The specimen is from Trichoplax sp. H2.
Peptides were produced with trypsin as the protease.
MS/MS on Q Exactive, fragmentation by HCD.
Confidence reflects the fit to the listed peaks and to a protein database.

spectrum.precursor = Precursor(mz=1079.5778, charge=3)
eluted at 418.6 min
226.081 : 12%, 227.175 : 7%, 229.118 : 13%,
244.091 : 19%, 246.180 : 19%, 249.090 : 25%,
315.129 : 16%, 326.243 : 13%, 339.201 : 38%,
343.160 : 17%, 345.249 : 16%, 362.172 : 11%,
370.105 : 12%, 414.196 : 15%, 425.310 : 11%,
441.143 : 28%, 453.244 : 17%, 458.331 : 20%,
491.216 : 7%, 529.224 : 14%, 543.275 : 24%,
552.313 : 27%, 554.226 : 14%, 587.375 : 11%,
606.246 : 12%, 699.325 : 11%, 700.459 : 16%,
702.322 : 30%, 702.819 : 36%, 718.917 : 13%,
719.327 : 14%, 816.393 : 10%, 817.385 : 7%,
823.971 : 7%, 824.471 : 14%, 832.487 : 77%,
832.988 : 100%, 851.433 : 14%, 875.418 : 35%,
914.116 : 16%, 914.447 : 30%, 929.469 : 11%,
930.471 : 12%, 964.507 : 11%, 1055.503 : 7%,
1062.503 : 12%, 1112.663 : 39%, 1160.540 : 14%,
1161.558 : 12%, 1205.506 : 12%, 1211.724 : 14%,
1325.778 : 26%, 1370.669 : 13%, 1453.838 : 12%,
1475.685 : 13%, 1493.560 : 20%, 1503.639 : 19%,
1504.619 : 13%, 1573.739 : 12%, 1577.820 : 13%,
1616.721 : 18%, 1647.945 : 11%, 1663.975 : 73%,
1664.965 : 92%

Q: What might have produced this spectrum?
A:
1. TM(+15.99)LEDLGVGEVNEAVPLQNVNNAILELVVK	99%

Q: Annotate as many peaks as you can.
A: y2 246.180 | y3 345.249 | y4 458.331 | y5 587.375 | y6 700.459 | y10 1112.663 | y11 1211.724 | y12 1325.778 | y13 1453.838 | y15 1663.975 | y15(2+) 832.487 | b2 249.090 | b3 362.172 | b4 491.216 | b5 606.246 | b6 719.327 | b8 875.418 | b11 1160.540 | b15 1573.739 | y15-NH3(2+) 823.971 | NEA internal 315.129 | PLQ internal 339.201 | EVN internal 343.160 | VNEA internal 414.196 | PLQN internal 453.244 | PLQNV internal 552.313 | y15(2+) iso1 832.988 | y15 iso1 1664.965